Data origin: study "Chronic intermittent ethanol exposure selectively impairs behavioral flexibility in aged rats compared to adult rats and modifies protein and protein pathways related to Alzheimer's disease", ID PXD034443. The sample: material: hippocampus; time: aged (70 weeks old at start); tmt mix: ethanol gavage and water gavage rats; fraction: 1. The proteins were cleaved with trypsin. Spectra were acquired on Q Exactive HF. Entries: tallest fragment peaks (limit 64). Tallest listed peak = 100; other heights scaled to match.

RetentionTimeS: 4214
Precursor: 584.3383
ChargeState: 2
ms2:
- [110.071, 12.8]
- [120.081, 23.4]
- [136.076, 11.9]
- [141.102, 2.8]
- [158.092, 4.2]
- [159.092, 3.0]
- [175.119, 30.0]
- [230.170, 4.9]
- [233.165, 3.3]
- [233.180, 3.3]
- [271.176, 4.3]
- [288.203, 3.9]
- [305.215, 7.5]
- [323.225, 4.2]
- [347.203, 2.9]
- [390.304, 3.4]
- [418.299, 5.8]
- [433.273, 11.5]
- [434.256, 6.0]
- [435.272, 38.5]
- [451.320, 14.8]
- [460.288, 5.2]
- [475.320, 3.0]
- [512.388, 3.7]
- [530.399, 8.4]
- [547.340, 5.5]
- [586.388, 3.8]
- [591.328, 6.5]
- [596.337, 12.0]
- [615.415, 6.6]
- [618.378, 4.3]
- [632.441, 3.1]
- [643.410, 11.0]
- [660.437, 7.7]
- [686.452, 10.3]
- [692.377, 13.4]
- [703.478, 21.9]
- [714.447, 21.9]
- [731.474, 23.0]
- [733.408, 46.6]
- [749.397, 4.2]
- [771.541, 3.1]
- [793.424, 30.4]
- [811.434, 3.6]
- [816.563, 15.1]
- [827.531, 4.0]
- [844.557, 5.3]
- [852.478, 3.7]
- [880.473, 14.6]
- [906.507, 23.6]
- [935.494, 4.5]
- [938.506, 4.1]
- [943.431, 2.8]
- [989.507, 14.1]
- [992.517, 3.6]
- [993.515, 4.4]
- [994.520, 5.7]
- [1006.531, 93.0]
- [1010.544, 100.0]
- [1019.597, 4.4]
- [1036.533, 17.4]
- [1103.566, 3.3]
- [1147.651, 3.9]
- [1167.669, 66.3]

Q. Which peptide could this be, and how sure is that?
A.
1. (+304.21)-ELADFIR (prob. 0.99)

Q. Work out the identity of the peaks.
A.
| m/z | ion |
|---|---|
| 1167.669 | parent |
| 733.408 | b_4 |
| 435.272 | y_3 |
| 175.119 | y_1 |
| 120.081 | imm. F |
| 880.473 | b_5 |
| 305.215 | cleaved tag |
| 434.256 | b_1 |
| 547.340 | b_2 |
| 618.378 | b_3 |
| 271.176 | y_2-NH3 |
| 158.092 | y_1-NH3 |
| 288.203 | y_2 |
| 852.478 | a_5 |

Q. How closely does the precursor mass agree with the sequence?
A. m/z (calc) = 584.3383; error = 0.0 ppm.